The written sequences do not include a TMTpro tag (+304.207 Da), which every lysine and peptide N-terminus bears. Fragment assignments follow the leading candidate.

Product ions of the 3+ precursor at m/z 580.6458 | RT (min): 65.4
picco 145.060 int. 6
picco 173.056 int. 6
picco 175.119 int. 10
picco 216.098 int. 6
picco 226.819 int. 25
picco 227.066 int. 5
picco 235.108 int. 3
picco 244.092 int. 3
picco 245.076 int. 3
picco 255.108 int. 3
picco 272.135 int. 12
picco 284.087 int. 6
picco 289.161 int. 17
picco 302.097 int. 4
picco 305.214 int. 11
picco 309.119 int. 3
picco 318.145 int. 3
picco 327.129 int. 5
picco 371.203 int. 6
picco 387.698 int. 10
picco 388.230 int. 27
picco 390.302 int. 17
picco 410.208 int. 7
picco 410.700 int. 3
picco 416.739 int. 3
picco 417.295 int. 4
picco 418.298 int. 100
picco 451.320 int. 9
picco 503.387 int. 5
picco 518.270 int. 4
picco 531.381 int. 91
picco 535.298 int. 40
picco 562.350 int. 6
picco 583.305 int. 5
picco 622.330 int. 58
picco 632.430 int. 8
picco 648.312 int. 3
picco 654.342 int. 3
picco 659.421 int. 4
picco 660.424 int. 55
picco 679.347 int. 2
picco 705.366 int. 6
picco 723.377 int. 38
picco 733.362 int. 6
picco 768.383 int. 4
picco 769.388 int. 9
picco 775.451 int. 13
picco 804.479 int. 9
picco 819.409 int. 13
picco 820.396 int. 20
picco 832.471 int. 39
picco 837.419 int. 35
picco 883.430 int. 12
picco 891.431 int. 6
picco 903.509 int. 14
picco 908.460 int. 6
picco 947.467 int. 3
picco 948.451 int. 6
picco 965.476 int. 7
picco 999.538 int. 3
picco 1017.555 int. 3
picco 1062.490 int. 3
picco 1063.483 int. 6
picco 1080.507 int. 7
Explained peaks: {"y1 +R": 175.119, "y2 +N": 289.161, "y3 +V": 388.230, "y4 +F": 535.298, "y5 +S": 622.330, "y6 +T": 723.377, "y7 +N": 837.419, "y8 +A": 908.460, "y9 +G": 965.476, "y10 +N[+0.9840]": 1080.507, "b1 +L": 418.298, "b2 +L": 531.381, "b3 +E": 660.424, "b4 +N[+0.9840]": 775.451, "b5 +G": 832.471, "b6 +A": 903.509, "b7 +N": 1017.555, "y2-NH3": 272.135, "y3-NH3": 371.203, "y4-NH3": 518.270, "y6-H2O": 705.366, "y7-H2O": 819.409, "y7-NH3": 820.396, "y7-H2O++": 410.208, "y7-NH3++": 410.700, "y8-NH3": 891.431, "y9-H2O": 947.467, "y9-NH3": 948.451, "y10-H2O": 1062.490, "y10-NH3": 1063.483, "b7-H2O": 999.538, "a1": 390.302, "a2": 503.387, "a3": 632.430, "a5": 804.479, "internal N[+0.9840]G-CO": 145.060, "internal N[+0.9840]G": 173.056, "internal NT": 216.098, "internal EN[+0.9840]-H2O": 227.066, "internal SF": 235.108, "internal N[+0.9840]GA": 244.092, "internal EN[+0.9840]": 245.076, "internal EN[+0.9840]G-H2O": 284.087, "internal EN[+0.9840]G": 302.097, "whole tag": 305.214}
Best candidate: LLEN[+0.9840]GANTSFVNR
Conf.: confident
Modifications: deamidation on N4 | Chemical formula: C69[13C]7H123N19[15N]2O25 | Share of listed intensity explained: 86% | Cleavages seen: 12 of 12 | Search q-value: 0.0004 | Order not shown by the fragments: none

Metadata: The proteins were cleaved with trypsin. Spectrometer: Orbitrap Fusion Lumos.